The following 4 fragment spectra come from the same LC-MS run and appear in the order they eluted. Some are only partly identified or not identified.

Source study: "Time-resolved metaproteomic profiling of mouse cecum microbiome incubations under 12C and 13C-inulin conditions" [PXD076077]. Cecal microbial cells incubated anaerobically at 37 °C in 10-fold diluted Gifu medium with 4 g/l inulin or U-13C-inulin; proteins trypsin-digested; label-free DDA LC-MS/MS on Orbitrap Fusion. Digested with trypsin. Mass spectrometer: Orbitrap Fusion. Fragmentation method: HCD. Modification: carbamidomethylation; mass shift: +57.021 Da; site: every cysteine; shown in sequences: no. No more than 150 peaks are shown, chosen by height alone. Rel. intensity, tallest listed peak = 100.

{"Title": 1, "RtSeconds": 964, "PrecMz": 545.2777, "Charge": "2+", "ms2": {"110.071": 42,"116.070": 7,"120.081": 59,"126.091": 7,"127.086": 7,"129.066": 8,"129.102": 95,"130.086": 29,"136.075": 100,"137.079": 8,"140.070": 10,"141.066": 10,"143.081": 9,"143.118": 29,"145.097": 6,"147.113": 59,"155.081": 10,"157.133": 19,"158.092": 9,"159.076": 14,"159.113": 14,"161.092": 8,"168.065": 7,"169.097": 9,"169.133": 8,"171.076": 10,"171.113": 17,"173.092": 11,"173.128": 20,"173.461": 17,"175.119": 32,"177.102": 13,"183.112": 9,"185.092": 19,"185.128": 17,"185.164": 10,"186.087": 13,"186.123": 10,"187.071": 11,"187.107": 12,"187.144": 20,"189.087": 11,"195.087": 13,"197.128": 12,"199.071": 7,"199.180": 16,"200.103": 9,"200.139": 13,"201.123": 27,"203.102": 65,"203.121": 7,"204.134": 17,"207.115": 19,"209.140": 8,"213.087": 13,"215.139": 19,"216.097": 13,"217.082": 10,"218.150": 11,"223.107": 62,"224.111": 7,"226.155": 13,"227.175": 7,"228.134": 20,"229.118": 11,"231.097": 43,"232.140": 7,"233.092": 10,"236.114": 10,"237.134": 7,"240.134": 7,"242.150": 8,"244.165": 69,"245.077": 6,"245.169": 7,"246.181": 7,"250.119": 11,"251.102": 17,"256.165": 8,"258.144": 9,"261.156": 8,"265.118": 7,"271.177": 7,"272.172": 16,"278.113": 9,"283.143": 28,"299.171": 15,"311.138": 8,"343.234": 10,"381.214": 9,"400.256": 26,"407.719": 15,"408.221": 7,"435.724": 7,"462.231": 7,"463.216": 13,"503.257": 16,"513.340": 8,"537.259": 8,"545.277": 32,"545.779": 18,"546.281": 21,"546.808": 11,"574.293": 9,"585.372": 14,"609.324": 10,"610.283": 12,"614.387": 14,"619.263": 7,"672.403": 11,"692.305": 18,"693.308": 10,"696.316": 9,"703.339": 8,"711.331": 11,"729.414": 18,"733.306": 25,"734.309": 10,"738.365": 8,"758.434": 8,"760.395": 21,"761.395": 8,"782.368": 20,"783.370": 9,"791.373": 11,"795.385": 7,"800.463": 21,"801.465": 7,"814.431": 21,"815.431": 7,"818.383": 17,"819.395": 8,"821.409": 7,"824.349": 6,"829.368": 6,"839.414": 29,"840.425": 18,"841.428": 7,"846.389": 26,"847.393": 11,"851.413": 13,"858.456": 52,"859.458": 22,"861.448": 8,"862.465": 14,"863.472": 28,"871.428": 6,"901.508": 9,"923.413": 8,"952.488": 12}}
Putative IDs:
* TEEDTLGPVK as its M+1 isotope, 0.98
Elemental formula: C46H77N11O19; Cleavages seen: 8 of 9; Stretches of unproven order: T1-E2
Assigned peaks:
y1-H2O 129.102
a2 203.102
y1 147.113
y8 858.456
b2 231.097
y1-NH3 130.086
y4 400.256
y8 M+1 859.458
y7 729.414
y6 614.387
b2-H2O 213.087
y3 343.234
y5 513.340
y2 246.181

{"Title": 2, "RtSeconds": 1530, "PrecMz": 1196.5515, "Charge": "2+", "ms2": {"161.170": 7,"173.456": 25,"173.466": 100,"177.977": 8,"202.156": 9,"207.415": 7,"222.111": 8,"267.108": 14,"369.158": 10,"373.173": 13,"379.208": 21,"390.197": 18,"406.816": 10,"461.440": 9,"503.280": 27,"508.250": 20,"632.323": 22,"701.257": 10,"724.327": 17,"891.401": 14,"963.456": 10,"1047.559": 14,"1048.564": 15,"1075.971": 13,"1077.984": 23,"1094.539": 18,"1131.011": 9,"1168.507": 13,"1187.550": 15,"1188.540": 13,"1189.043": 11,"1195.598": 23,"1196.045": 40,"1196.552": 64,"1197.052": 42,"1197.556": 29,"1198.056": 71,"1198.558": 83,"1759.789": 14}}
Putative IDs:
* IQHETDKEIENYSGDELQDK as its M+1 isotope, 0.90
Elemental formula: C100H155N27O41; Cleavages seen: 9 of 19; Stretches of unproven order: I1-H3, T5-D6, K7-I9, N11-Y12, S13-D15, Q18-K20
Assigned peaks:
parent^2 M+1 1196.552
parent^2 M+2 1197.052
parent^2 1196.045
parent^2 M+3 1197.556
y4 503.280
y5 632.323
b3 379.208
b4 508.250
y3 390.197
b9 1094.539
b6 724.327
int HE 267.108
y8 891.401
y3-NH3 373.173
y10 1168.507
b8-H2O 963.456

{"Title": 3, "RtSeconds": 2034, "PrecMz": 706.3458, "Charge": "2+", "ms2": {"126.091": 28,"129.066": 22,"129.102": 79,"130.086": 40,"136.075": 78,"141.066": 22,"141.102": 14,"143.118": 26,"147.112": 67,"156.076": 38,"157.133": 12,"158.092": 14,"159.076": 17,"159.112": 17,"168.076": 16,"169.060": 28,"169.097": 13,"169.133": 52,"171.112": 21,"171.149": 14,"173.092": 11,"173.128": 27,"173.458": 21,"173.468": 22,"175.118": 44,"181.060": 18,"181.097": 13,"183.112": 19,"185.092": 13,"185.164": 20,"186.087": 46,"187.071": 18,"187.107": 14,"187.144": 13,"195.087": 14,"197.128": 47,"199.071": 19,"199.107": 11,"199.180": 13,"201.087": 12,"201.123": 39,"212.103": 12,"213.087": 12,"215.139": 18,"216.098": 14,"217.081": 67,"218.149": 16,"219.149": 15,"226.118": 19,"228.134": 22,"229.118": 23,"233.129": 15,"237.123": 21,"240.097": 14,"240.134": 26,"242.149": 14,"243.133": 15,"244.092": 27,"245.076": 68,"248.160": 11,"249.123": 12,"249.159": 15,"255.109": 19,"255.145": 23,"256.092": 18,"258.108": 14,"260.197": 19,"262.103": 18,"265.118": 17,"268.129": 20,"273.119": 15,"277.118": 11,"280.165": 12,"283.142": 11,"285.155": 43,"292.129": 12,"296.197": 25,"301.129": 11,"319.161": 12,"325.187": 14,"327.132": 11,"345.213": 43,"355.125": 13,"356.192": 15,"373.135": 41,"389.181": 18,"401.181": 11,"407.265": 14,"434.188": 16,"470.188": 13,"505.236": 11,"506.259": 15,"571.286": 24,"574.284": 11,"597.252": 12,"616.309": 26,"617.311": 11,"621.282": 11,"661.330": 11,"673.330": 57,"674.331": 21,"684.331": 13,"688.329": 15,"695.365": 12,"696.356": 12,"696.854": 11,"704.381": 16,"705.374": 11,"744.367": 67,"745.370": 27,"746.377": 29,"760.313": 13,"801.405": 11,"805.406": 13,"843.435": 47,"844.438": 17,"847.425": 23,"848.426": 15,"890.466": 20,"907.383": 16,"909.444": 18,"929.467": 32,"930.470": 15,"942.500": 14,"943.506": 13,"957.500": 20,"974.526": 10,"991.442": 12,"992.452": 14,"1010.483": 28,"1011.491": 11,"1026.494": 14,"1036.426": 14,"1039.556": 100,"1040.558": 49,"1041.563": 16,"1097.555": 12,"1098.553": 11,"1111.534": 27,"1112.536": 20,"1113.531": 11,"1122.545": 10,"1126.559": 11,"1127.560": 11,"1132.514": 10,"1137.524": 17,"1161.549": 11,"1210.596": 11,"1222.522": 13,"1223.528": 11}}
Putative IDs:
* DEQPVVAGPYTVH, 0.99
Elemental formula: C63H94N16O21; Cleavages seen: 10 of 12; Stretches of unproven order: D1-E2, P9-Y10
Assigned peaks:
y10 1039.556
immonium Y 136.075
b2 245.076
y7 744.367
a2 217.081
y6 673.330
y10 M+1 1040.558
y8 843.435
b3 373.135
y1 156.076
y7 M+1 745.370
y5 616.309
int PVV 296.197
y2 255.145
int VAG 228.134
y6 M+1 674.331
int AGP 226.118
int AGPY 389.181
y8 M+1 844.438
y10 M+2 1041.563
y3 356.192
int QPV 325.187
y9 942.500
b4 470.188
y9 M+1 943.506
b3-H2O 355.125
y5 M+1 617.311

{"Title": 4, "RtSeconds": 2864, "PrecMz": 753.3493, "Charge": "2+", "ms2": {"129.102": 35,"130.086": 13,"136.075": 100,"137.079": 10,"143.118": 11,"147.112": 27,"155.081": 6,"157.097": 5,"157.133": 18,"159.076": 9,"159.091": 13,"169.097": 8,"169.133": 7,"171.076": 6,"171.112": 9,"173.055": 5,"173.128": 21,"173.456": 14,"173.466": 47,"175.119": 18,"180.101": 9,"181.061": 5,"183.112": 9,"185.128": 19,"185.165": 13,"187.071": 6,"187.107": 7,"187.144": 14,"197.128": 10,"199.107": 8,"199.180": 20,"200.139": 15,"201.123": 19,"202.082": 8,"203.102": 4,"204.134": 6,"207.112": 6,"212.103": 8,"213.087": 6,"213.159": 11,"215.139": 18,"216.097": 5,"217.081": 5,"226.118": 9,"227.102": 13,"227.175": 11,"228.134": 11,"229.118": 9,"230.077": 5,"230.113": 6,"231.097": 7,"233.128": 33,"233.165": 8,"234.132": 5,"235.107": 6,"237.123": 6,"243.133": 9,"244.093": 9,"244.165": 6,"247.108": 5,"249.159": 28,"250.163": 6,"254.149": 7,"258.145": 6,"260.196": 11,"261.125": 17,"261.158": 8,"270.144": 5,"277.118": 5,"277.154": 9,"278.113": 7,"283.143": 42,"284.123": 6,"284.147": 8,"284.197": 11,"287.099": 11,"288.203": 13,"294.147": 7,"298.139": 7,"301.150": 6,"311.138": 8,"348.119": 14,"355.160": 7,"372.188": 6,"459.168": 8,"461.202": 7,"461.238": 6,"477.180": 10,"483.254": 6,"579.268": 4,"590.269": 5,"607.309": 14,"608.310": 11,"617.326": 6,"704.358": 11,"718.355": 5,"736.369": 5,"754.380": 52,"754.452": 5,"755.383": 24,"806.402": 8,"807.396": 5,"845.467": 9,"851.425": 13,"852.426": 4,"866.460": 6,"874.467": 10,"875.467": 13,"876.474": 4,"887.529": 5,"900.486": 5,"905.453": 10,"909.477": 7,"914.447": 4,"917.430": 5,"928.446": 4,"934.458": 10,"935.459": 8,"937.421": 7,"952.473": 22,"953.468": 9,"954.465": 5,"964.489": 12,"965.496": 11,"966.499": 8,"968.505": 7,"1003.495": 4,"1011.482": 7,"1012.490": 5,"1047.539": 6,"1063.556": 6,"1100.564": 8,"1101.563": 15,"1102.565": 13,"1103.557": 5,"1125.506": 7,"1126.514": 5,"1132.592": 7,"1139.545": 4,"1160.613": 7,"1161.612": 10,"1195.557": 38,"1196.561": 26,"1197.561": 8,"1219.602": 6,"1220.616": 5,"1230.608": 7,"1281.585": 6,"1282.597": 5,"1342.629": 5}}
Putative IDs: unidentified